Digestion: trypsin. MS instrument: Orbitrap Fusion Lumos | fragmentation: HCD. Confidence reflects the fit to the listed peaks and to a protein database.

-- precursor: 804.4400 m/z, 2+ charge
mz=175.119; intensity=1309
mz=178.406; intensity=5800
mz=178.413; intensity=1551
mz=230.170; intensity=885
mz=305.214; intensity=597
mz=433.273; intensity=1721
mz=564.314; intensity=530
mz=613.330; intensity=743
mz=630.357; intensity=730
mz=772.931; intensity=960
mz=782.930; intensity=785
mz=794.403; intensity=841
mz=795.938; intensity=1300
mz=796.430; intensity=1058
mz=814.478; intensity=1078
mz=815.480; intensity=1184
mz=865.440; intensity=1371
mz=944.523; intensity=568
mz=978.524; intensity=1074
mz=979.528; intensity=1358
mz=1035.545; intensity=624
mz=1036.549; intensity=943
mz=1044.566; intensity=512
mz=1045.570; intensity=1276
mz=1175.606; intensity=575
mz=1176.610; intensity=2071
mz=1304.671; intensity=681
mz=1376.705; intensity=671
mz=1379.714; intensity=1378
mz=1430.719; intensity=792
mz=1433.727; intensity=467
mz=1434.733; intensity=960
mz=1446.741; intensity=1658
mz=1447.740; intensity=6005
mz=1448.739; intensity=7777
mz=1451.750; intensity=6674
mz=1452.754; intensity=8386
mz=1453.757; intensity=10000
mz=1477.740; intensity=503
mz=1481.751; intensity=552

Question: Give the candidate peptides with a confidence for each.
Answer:
1. (tmtpro)-QMTEAIGPSTIR (0.99)

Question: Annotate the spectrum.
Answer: y1 = 175.12, intact tag = 305.21, b1 = 433.27, b2 = 564.31, y6-NH3 = 613.33, y6 = 630.36, b4 = 794.40, y8 = 814.48, b5 = 865.44, b6 = 978.52, b7 = 1035.55, y10 = 1044.57, y11 = 1175.61

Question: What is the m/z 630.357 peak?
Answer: m/z 630.357: y6, the last 6 residues (GPSTIR), charge 1+.

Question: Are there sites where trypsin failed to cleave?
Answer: None present.

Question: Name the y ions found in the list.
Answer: y1, y6, y8, y10 and y11.